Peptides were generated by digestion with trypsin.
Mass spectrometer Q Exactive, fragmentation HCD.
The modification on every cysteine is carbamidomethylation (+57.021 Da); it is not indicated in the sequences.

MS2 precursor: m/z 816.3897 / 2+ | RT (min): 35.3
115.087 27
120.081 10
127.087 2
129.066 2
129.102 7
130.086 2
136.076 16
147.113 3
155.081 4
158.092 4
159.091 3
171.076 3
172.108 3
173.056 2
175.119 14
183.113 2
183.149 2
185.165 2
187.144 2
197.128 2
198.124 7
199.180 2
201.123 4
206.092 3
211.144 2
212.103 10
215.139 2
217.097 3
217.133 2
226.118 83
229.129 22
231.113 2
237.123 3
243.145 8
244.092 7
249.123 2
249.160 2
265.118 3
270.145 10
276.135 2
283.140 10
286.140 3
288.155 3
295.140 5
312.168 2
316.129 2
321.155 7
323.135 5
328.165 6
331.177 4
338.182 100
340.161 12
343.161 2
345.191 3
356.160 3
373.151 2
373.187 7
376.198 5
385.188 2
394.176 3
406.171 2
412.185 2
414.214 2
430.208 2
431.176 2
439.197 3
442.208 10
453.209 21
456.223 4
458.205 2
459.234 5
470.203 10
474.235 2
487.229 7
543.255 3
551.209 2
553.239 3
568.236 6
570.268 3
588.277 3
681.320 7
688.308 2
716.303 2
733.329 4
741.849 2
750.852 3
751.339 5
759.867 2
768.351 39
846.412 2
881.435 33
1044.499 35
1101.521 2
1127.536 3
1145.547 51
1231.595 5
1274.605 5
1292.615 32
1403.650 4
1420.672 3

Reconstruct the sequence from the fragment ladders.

A precursor at m/z 816.3897 with charge 2+ means a neutral mass of 1630.765 Da.

Starting from water plus a proton (19.018), the y series reads from the C-terminus:
y1 175.119: +156.101 = R
y2 338.182: +163.063 = Y
y3 453.209: +115.027 = D
y4 568.236: +115.027 = D
y5 681.320: +113.084 = L/I
y6 768.351: +87.031 = S
y7 881.435: +113.084 = L/I
y8 1044.499: +163.064 = Y
y9 1145.547: +101.048 = T
y10 1292.615: +147.068 = F
y11 1420.672: +128.057 = Q
MH+ minus the last y ion: 211.10 = maybe N + P; order not shown

b ladder from the N-terminus, baseline proton = 1.007:
b 212.103: +211.096 = maybe N + P; order not shown
b 340.161: +128.058 = Q
b 487.229: +147.068 = F
b 588.277: +101.048 = T
b 751.339: +163.062 = Y

What the steps support is [gap 211.096]QFTYLSLDDYR; they leave the rest open. L stands for leucine or isoleucine, which have the same mass.

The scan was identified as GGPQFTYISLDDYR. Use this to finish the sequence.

GGP weighs 211.096, for the gap of 211.096.
Peptide mass: 1630.763 Da (calculated).

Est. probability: 99%
Peak identities:
y1 +R: 175.119
y2 +Y: 338.182
y3 +D: 453.209
y4 +D: 568.236
y5 +L: 681.320
y6 +S: 768.351
y7 +I: 881.435
y8 +Y: 1044.499
y9 +T: 1145.547
y10 +F: 1292.615
y11 +Q: 1420.672
b3 +GGP: 212.103
b4 +Q: 340.161
b5 +F: 487.229
b6 +T: 588.277
b7 +Y: 751.339
y1-NH3: 158.092
y2-NH3: 321.155
y4-NH3: 551.209
y9-H2O: 1127.536
y10-H2O: 1274.605
y11-NH3: 1403.650
y12-NH3²⁺: 750.852
b4-NH3: 323.135
b5-NH3: 470.203
b6-H2O: 570.268
b7-H2O: 733.329
b8-H2O: 846.412
a4: 312.168
a5: 459.234
GP-CO internal: 127.087
GP internal: 155.081
IS-H2O internal: 183.113
PQ-CO internal: 198.124
IS internal: 201.123
PQ internal: 226.118
FT-H2O internal: 231.113
TY-CO internal: 237.123
FT internal: 249.123
TY internal: 265.118
QF internal: 276.135
GPQ internal: 283.140
PQF internal: 373.187
FTY-H2O internal: 394.176
FTY internal: 412.185
GPQF internal: 430.208
SLDD internal: 431.176
PQFT internal: 474.235
immonium F: 120.081
immonium Y: 136.076